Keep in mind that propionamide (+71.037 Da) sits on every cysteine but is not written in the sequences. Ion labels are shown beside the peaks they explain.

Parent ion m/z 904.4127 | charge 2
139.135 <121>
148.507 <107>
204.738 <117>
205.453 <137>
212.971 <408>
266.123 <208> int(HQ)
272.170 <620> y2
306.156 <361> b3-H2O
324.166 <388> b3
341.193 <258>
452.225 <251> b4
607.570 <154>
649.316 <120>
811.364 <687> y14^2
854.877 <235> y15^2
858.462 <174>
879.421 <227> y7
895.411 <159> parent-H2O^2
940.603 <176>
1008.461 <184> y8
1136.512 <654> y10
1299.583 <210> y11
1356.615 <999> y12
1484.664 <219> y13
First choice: VSHQGYGAETEFTEPR
Confidence: secure
Modifications: none
Calculated monoisotopic mass: 1806.8173 Da
Precursor error: -3.6 ppm
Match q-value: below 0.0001
Protein match: LDL receptor related protein associated protein 1 (LRPAP1, A0A3Q1MD85)
Organism: Bos taurus
Order not shown by the fragments: G7-A8, T10-E14, P15-R16

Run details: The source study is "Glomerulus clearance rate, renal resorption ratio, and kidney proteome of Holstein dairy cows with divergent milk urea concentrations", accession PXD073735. The sample was obtained from Bos taurus. Sample details: strain: German Holstein; material: kidney cortex and medulla; medium: total mixed ration, 15% crude protein. Digestion of the proteins employed trypsin. The peptides were measured on Q Exactive HF.